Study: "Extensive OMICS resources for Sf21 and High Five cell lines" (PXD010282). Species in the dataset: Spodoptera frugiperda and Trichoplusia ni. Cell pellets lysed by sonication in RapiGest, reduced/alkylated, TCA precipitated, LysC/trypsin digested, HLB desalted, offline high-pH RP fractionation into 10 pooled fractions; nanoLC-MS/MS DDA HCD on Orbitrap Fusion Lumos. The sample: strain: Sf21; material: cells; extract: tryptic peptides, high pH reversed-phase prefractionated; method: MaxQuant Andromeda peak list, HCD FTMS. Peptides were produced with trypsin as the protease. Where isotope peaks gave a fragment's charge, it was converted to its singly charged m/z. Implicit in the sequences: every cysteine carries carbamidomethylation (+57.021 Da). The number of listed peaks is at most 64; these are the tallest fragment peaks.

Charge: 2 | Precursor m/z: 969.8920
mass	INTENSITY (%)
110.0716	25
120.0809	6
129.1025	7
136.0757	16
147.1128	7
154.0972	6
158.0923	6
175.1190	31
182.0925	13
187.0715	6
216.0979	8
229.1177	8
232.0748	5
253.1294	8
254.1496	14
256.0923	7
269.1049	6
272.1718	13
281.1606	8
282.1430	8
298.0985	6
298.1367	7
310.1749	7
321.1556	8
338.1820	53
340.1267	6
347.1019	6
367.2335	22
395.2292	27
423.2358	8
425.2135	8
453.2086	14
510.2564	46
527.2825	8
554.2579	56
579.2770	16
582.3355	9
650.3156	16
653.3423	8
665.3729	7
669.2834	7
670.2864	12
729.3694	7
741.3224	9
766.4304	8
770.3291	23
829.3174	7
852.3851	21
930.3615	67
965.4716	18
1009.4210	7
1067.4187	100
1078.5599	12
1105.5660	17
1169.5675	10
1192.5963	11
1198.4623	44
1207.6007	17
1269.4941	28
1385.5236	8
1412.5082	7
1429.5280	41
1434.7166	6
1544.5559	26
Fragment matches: 1067.4187: y8, 930.3615: y7, 554.2579: y4, 338.1820: y2, 510.2564: b5, 1198.4623: y9, 1429.5280: y11, 175.1190: y1, 1269.4941: y10, 395.2292: b4, 1544.5559: y12, 110.0716: immonium H, 770.3291: y6, 367.2335: a4, 136.0757: immonium Y, 254.1496: a3, 670.2864: b6, 741.3224: b7, 282.1430: b3, 1385.5236: b12, 321.1556: y2-NH3, 229.1177: internal LD, 829.3174: y13²⁺, 1009.4210: b9, 1412.5082: y11-NH3, 669.2834: y5, 298.0985: internal HC, 347.1019: internal DCA, 158.0923: y1-NH3, 269.1049: internal MH, 232.0748: internal CA
Peptide: [Gln->pyro-Glu]-QGILDCAMHCTDSEYR - very high
PTMs: cyclisation to pyroglutamate on the N-terminus | Calculated monoisotopic mass: 1937.7706 Da | Precursor mass error: -0.6 ppm | Matched intensity: 69% | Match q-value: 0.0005 | Organism: Spodoptera frugiperda | Neutral mass: 1937.769 Da | Order taken from the database: Q1-I3, S13-E14